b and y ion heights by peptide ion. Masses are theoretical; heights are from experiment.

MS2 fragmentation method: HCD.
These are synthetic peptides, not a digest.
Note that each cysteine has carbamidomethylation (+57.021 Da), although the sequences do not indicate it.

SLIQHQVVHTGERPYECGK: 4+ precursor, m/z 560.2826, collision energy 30
147.113 14 y1
201.123 53 b2
204.134 7 y2
314.207 8 b3
364.165 5 y3
377.165 5 y6²⁺
403.730 4 b7²⁺
442.266 3 b4
445.203 14 y11³⁺
478.226 6 y12³⁺
495.936 3 b13³⁺
511.249 4 y13³⁺
521.793 4 b9²⁺
548.248 23 y9²⁺
553.935 9 y14³⁺
579.325 3 b5
598.772 36 y10²⁺
599.621 93 y15³⁺
642.308 20 y16³⁺
667.301 43 y11²⁺
680.002 100 y17³⁺
698.006 7 b18³⁺
707.383 10 b6
716.836 24 y12²⁺
753.324 5 y6
766.370 18 y13²⁺
806.452 8 b7
830.399 14 y14²⁺
898.928 16 y15²⁺
905.520 5 b8

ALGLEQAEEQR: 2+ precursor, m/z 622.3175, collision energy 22
175.119 13 y1
185.128 43 b2
242.150 49 b3
303.178 21 y2
355.234 39 b4
380.683 3 y6²⁺
432.220 32 y3
445.204 12 y7²⁺
484.277 32 b5
501.746 15 y8²⁺
530.257 74 y9²⁺
561.263 49 y4
586.799 29 y10²⁺
612.335 22 b6
632.300 72 y5
683.372 17 b7
760.358 72 y6
812.415 11 b8
889.401 100 y7
941.457 6 b9
1002.485 9 y8
1059.506 67 y9
1069.516 5 b10
1172.591 1 y10

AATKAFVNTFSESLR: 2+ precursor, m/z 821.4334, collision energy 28
143.081 5 b2
175.119 10 y1
244.129 9 b3
288.203 2 y2
372.224 17 b4
375.235 12 y3
443.261 44 b5
504.278 4 y4
590.330 23 b6
591.310 13 y5
689.398 19 b7
699.872 42 y12²⁺
738.378 15 y6
750.396 38 y13²⁺
785.915 10 y14²⁺
803.441 6 b8
839.426 19 y7
904.489 2 b9
953.469 72 y8
1051.557 2 b10
1052.537 64 y9
1199.605 100 y10
1267.632 1 b12
1270.643 95 y11
1398.738 6 y12
1467.748 1 b14
1499.785 1 y13

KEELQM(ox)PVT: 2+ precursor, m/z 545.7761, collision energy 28
120.066 18 y1
219.134 2 y2
258.145 3 b2
314.669 12 b5²⁺
316.187 36 y3
387.187 6 b3
388.186 100 b6²⁺
436.713 7 b7²⁺
463.222 10 y4
486.247 6 b8²⁺
500.271 6 b4
591.281 2 y5
628.330 23 b5
704.365 1 y6
775.365 88 b6
872.418 1 b7
971.487 9 b8

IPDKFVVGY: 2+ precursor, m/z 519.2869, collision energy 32
182.081 45 y1
211.144 5 b2
239.103 57 y2
326.171 1 b3
338.171 8 y3
350.705 1 b6²⁺
437.239 1 y4
454.266 3 b4
462.745 100 y8²⁺
584.308 2 y5
601.334 6 b5
700.403 16 b6
712.403 8 y6
799.471 12 b7
827.430 20 y7
856.493 5 b8
924.483 39 y8

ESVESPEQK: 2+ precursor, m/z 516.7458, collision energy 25
147.113 14 y1
217.082 14 b2
251.137 1 y4²⁺
275.171 7 y2
316.150 7 b3
359.174 2 y6²⁺
408.709 14 y7²⁺
445.193 2 b4
452.225 2 y8²⁺
501.267 72 y4
532.225 2 b5
588.299 100 y5
717.341 66 y6
816.410 25 y7
903.442 2 y8

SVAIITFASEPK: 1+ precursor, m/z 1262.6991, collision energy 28
244.166 33 y2
258.145 46 b3
371.229 100 b4
460.240 98 y4
484.313 54 b5
531.277 83 y5
585.361 49 b6
678.346 43 y6
732.429 45 b7
779.393 84 y7
803.466 88 b8
892.477 45 y8
1005.562 30 y9

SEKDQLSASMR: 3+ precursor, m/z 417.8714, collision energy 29
173.092 2 b3²⁺
175.119 29 y1
217.082 9 b2
306.159 8 y2
345.177 6 b3
393.191 42 y3
460.204 6 b4
464.229 55 y4
518.266 6 y9²⁺
551.261 100 y5
588.262 33 b5
664.345 8 y6
701.346 3 b6